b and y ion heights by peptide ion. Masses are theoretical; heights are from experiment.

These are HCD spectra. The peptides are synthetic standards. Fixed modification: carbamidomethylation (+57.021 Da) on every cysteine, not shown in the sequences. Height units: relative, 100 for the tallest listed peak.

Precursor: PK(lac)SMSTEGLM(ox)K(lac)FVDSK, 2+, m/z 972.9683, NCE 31
[298.176 100] (b2)
[147.113 91] (y1)
[349.172 85] (y3)
[1647.760 75] (y14)
[234.145 71] (y2)
[385.208 67] (b3)
[595.309 64] (y5)
[448.240 35] (y4)
[833.371 33] (b7)
[516.249 26] (b4)
[942.460 24] (y7)
[603.281 22] (b5)
[1003.477 19] (b9)
[824.384 15] (y14^2)
[704.328 13] (b6)
[1112.566 13] (y9)
[924.442 12] (y15^2)
[528.276 6] (y8^2)
[1429.688 3] (y12)
[1798.824 2] (b15)

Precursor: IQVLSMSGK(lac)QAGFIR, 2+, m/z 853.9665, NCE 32
[242.150 100] (b2)
[341.218 79] (b3)
[175.119 55] (y1)
[1166.599 31] (y10)
[1253.631 26] (y11)
[1465.783 24] (y13)
[948.526 23] (y8)
[492.293 20] (y4)
[288.203 18] (y2)
[1035.558 18] (y9)
[563.330 17] (y5)
[1366.715 15] (y12)
[1016.544 7] (b9)
[636.834 6] (b12^2)
[454.302 6] (b4)
[891.505 4] (y7)
[435.271 4] (y3)
[541.334 2] (b5)
[759.407 2] (b7)

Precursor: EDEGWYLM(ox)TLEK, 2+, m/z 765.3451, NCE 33
[147.113 100] (y1)
[276.155 88] (y2)
[490.287 54] (y4)
[245.077 24] (b2)
[389.239 24] (y3)
[550.278 11] (y8^2)
[750.407 7] (y6)

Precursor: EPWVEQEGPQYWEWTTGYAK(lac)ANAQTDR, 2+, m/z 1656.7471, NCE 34
[1266.607 100] (y11)
[1046.522 96] (y9)
[1468.703 94] (y13)
[775.369 92] (y7)
[1654.782 84] (y14)
[175.119 73] (y1)
[975.485 71] (y8)
[1367.655 69] (y12)
[590.289 62] (y5)
[704.332 45] (y6)
[519.252 35] (y4)
[413.182 31] (b3)

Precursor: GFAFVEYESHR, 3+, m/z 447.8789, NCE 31
[205.097 100] (b2)
[820.358 80] (y6)
[691.316 65] (y5)
[175.119 53] (y1)
[919.427 48] (y7)
[399.210 40] (y3)
[460.217 40] (y7^2)
[528.253 36] (y4)
[276.134 33] (b3)
[569.270 30] (y9^2)
[533.751 16] (y8^2)
[410.683 14] (y6^2)
[346.162 11] (y5^2)
[312.178 11] (y2)
[200.109 5] (y3^2)
[651.314 5] (b6)
[264.630 1] (y4^2)
[1137.532 1] (y9)
[1066.495 1] (y8)
[584.259 1] (b10^2)

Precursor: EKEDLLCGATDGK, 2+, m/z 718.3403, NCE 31
[708.298 100] (y7)
[147.113 87] (y1)
[204.134 80] (y2)
[420.209 56] (y4)
[821.382 56] (y8)
[548.267 55] (y6)
[387.187 43] (b3)
[1178.536 38] (y11)
[1049.493 36] (y10)
[934.466 34] (y9)
[258.145 26] (b2)
[319.161 26] (y3)
[502.214 24] (b4)
[653.819 16] (y12^2)
[1232.546 14] (b11)
[728.383 9] (b6)
[888.413 7] (b7)
[615.298 7] (b5)
[1016.472 5] (b9)
[525.250 4] (y10^2)
[411.195 1] (y8^2)
[1306.631 1] (y12)

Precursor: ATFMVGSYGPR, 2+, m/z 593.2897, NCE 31
[636.310 100] (y6)
[175.119 67] (y1)
[735.378 42] (y7)
[866.419 36] (y8)
[1013.487 28] (y9)
[320.160 20] (b3)
[579.289 14] (y5)
[173.092 12] (b2)
[272.172 9] (y2)
[492.257 9] (y4)
[451.201 3] (b4)
[550.269 1] (b5)
[368.193 1] (y7^2)

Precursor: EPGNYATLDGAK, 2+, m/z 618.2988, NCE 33
[147.113 100] (y1)
[503.282 90] (y5)
[275.171 60] (y3)
[227.103 38] (b2)
[398.167 20] (b4)
[846.399 9] (b8)
[218.150 8] (y2)
[1106.548 8] (y11)
[284.124 6] (b3)

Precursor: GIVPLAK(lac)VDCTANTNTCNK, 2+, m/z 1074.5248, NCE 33
[171.113 100] (b2)
[147.113 41] (y1)
[522.234 38] (y4)
[270.181 32] (b3)
[261.156 29] (y2)
[367.234 23] (b4)

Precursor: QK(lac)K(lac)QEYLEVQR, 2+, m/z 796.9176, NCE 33
[1264.653 100] (y9)
[1064.537 99] (y8)
[175.119 91] (y1)
[936.479 68] (y7)
[807.436 60] (y6)
[329.182 52] (b2)
[531.289 46] (y4)
[402.246 36] (y3)
[644.373 35] (y5)
[303.178 22] (y2)
[529.298 16] (b3)
[1464.769 5] (y10)
[632.830 3] (y9^2)

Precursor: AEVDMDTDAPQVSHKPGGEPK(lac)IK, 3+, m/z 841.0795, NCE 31
[988.508 100] (y18^2)
[201.087 86] (b2)
[787.438 63] (y14^2)
[822.957 48] (y15^2)
[897.504 46] (y8)
[1111.542 34] (y20^2)
[147.113 34] (y1)
[880.471 33] (y16^2)
[1054.028 18] (y19^2)
[415.182 17] (b4)
[1161.076 13] (y21^2)
[557.366 13] (y4)
[300.155 12] (b3)
[948.362 10] (b9)
[1348.758 10] (y12)
[625.349 8] (y11^2)
[1162.658 7] (y10)
[460.313 7] (y3)
[743.430 6] (y6)
[1131.521 5] (b21^2)
[260.197 5] (y2)
[581.833 4] (y10^2)
[800.451 3] (y7)
[1624.727 2] (b15)

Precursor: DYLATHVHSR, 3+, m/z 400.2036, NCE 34
[498.278 100] (y4)
[399.210 95] (y3)
[318.172 70] (y5^2)
[175.119 51] (y1)
[635.337 40] (y5)
[736.385 26] (y6)
[368.696 25] (y6^2)
[404.215 22] (y7^2)
[262.151 21] (y2)
[279.098 18] (b2)
[807.422 9] (y7)
[460.757 8] (y8^2)

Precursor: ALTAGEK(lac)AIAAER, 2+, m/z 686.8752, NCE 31
[1016.537 100] (y9)
[630.357 63] (y6)
[1087.574 59] (y10)
[446.236 56] (y4)
[175.119 55] (y1)
[185.128 54] (b2)
[830.473 43] (y7)
[559.320 36] (y5)
[1188.622 32] (y11)
[375.199 28] (y3)
[286.176 26] (b3)
[304.162 17] (y2)
[357.213 17] (b4)
[959.516 16] (y8)
[508.772 10] (y9^2)
[544.291 8] (y10^2)
[414.235 7] (b5)
[594.815 6] (y11^2)
[543.277 5] (b6)
[480.261 4] (y8^2)
[814.430 4] (b8)
[415.740 3] (y7^2)
[743.393 3] (b7)
[927.515 1] (b9)
[407.719 1] (b8^2)
[599.819 1] (b12^2)

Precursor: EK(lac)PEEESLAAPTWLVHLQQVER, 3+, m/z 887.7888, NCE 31
[330.166 100] (b2)
[1505.822 75] (y12)
[1166.600 74] (y20^2)
[175.119 60] (y1)
[909.490 49] (y7)
[772.431 47] (y6)
[753.415 35] (y12^2)
[1008.559 33] (y8)
[788.933 31] (y13^2)
[659.347 19] (y5)
[880.994 17] (y15^2)
[1121.643 16] (y9)
[455.249 16] (y7^2)
[304.162 14] (y2)
[1576.859 12] (y13)
[1647.897 10] (y14)
[543.253 8] (b9^2)
[403.230 7] (y3)
[1118.074 7] (y19^2)
[427.219 7] (b3)
[1085.500 7] (b9)
[504.783 7] (y8^2)
[685.304 5] (b5)
[1053.553 5] (y18^2)
[924.510 4] (y16^2)
[989.031 4] (y17^2)
[1307.722 3] (y10)
[1408.770 2] (y11)
[266.148 2] (y4^2)
[1014.463 1] (b8)